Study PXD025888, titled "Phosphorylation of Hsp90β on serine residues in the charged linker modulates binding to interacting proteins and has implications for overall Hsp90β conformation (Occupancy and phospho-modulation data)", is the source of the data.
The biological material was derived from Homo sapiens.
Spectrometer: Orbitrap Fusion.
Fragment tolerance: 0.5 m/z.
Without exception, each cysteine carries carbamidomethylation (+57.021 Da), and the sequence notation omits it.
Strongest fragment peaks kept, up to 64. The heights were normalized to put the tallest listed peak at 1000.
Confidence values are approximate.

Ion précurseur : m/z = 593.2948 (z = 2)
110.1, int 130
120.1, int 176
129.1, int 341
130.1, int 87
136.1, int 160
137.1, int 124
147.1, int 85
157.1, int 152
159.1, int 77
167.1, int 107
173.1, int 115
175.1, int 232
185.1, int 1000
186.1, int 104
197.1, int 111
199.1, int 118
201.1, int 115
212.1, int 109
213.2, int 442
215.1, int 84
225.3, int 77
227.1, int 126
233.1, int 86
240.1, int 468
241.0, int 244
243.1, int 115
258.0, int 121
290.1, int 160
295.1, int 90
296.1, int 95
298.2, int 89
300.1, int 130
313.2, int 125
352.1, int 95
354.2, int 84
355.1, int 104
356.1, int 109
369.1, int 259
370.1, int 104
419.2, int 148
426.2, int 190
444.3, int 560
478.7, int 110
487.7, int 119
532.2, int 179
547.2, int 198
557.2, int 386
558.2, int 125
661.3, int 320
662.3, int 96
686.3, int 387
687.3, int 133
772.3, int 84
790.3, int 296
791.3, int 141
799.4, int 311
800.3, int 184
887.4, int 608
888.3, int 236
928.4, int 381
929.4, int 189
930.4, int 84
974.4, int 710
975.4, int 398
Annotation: 167.1: y1-18 | 185.1: y1 | 240.1: b2-18 | 258.0: b2 | 295.1: y2-18 | 296.1: y2-17 | 313.2: y2 | 369.1: b3-18 | 426.2: y3 | 557.2: y4 | 558.2: y4 M+1 | 686.3: y5 | 687.3: y5 M+1 | 799.4: y6 | 800.3: y6 M+1 | 928.4: y7 | 929.4: y7 M+1
ID: EQELEMLQR[+10.0083] [secure]
Molecular formula: C42[13C]6H82N10[15N]4O18S | Matched intensity: 35% | From protein: Splicing factor Cactin (CACTIN, Q8WUQ7) | Location: 262-270 | Protein's organism: Homo sapiens